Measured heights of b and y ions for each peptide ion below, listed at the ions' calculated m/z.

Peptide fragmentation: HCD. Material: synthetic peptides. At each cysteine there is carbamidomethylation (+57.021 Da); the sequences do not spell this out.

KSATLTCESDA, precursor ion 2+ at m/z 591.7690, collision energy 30
205.082	100	y2
216.134	8	b2
287.171	16	b3
292.114	26	y3
388.219	21	b4
421.157	11	y4
446.216	10	b8^2+
501.303	78	b5
547.245	10	b10^2+
581.187	19	y5
602.351	61	b6
682.235	22	y6
762.381	55	b7
891.424	77	b8
978.456	56	b9
1093.483	27	b10

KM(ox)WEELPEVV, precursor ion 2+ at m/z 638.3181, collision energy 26
118.086	7	y1
217.155	23	y2
276.138	2	b2
417.197	5	b6^2+
443.250	29	y4
462.217	1	b3
465.723	10	b7^2+
530.244	13	b8^2+
556.334	3	y5
579.779	7	b9^2+
591.260	3	b4
720.302	9	b5
833.386	84	b6
930.439	1	b7
1059.482	100	b8
1158.550	14	b9

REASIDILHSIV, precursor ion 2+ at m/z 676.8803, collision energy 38
286.151	1	b2
336.669	2	b6^2+
393.211	2	b7^2+
444.220	3	b4
455.261	6	y4
518.283	17	b9^2+
557.304	3	b5
561.799	15	b10^2+
672.331	97	b6
785.415	57	b7
898.499	100	b8
1035.558	2	b9